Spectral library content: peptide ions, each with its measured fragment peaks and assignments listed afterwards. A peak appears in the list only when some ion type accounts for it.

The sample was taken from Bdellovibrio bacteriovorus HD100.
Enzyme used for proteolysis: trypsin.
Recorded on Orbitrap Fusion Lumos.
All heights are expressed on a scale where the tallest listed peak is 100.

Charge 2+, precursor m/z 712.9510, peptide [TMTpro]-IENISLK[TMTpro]
305.214/52 [intact tag]
390.302/19 [a1]
418.298/35 [b1]
451.319/100 [y1]
547.343/34 [b2]
564.403/38 [y2]
651.439/49 [y3]
661.380/53 [b3]
704.437/19 [p-NH3++]
764.522/26 [y4]
774.466/29 [b4]
861.499/23 [b5]
878.565/31 [y5]
956.576/22 [b6-H2O]
974.582/45 [b6]
1007.606/39 [y6]
Confidence in the match: confident, 99%

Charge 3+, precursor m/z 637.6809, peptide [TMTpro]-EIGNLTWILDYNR
159.091/45 [imm W]
175.119/8 [y1]
260.139/5 [internal TW-CO]
272.135/6 [y2-NH3]
272.175/9 [internal WI-CO]
288.133/7 [internal TW]
289.161/4 [y2]
300.170/3 [internal WI]
305.214/4 [intact tag]
392.181/2 [internal LDY]
434.257/36 [b1]
435.198/6 [y3-NH3]
452.225/56 [y3]
519.346/3 [a2]
547.341/28 [b2]
550.224/4 [y4-NH3]
567.251/35 [y4]
604.362/26 [b3]
663.308/3 [y5-NH3]
680.335/83 [y5]
690.408/12 [a4]
718.405/100 [b4]
776.398/3 [y6-NH3]
793.419/61 [y6]
803.492/8 [a5]
831.490/24 [b5]
904.542/2 [a6]
914.526/33 [b6-H2O]
932.536/24 [b6]
962.475/2 [y7-NH3]
979.498/44 [y7]
1080.545/19 [y8]
1118.612/2 [b7]
Confidence in the match: confident, 99%